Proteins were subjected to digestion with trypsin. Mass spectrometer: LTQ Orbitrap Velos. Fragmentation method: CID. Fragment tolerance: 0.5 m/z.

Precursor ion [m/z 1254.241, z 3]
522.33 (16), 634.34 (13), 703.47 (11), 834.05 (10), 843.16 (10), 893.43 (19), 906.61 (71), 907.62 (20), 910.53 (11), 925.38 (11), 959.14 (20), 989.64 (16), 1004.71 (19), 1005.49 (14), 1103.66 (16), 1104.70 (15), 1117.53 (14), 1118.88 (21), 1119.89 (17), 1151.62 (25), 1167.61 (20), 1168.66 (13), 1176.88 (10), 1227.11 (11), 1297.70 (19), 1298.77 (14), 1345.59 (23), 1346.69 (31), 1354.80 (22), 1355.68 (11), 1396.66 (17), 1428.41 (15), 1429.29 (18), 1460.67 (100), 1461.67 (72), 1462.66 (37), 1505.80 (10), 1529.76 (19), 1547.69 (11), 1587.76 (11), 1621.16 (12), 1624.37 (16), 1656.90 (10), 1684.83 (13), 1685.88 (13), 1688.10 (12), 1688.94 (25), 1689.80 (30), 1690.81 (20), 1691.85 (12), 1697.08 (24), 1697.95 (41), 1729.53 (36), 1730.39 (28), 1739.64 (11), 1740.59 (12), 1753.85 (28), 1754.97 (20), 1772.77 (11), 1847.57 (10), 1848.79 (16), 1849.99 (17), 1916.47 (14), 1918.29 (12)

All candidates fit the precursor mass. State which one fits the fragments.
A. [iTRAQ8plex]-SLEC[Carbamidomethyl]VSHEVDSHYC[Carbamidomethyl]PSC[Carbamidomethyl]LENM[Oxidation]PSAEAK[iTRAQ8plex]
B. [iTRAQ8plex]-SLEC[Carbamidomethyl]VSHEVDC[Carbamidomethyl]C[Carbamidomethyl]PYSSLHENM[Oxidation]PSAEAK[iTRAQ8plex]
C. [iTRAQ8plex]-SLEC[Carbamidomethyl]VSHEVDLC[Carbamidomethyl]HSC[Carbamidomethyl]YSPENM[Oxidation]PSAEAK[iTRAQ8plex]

[iTRAQ8plex]-SLEC[Carbamidomethyl]VSHEVDSHYC[Carbamidomethyl]PSC[Carbamidomethyl]LENM[Oxidation]PSAEAK[iTRAQ8plex], candidate A. b and y ions with a match: 19 for A, 13 for B and 12 for C.

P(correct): 0.99
Assignments: 522.33 is y2, 634.34 is b3, 843.16 is b12++, 893.43 is b5, 906.61 is y6, 907.62 is y6 isotope, 1004.71 is b14++, 1117.53 is b7, 1167.61 is y8, 1168.66 is y8 isotope, 1176.88 is b17++, 1297.70 is b19++, 1345.59 is b9 or b20-H2O++, 1354.80 is b20++, 1428.41 is b21++, 1460.67 is b10, 1461.67 is b10 isotope, 1529.76 is b11-H2O, 1547.69 is b11, 1656.90 is y12, 1684.83 is b12, 1685.88 is b12 isotope, 1753.85 is y13, 1754.97 is y13 isotope